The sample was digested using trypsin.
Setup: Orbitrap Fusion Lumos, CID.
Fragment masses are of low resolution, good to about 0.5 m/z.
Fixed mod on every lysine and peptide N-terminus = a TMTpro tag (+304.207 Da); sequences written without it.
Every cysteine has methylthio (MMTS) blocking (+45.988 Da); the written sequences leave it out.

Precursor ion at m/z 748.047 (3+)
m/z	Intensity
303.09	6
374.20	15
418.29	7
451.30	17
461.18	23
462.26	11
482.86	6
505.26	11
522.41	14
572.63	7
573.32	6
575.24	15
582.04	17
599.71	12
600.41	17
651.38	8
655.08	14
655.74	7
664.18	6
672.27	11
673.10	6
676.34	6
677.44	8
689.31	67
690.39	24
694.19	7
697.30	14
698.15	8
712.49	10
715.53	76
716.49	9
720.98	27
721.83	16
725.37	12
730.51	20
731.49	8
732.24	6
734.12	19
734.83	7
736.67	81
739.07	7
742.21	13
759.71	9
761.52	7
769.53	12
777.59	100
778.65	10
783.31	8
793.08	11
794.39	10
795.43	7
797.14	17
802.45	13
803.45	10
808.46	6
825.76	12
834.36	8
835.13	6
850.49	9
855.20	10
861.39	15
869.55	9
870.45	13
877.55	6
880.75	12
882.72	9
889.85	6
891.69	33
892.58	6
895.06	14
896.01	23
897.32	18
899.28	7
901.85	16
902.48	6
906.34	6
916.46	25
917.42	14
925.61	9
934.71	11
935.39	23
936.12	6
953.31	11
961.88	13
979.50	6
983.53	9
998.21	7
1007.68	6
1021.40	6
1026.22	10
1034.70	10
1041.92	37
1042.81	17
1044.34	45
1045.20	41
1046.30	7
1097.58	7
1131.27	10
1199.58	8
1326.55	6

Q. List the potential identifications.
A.
1. LTSTSTSDTQNINNSAQR (confidence 0.99)

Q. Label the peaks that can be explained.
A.
303.09  y2
374.20  y3
418.29  b1
461.18  y4
573.32  y10(2+)
575.24  y5
599.71  b9(2+)
672.27  y6-NH3
673.10  y6-NH3+i
689.31  y6
690.39  y6+i
720.98  b11(2+)
742.21  precursor-H2O(3+)
777.59  b12(2+)
794.39  b5
802.45  y7
834.36  b13(2+)
877.55  b6-H2O
891.69  b14(2+)
916.46  y8
917.42  y8+i
935.39  b15(2+)
1034.70  b17(2+)
1044.34  y9
1097.58  b8
1326.55  b10

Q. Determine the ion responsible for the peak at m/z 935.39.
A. The ion b15(2+) accounts for m/z 935.39: the first 15 residues (LTSTSTSDTQNINNS), charge 2+.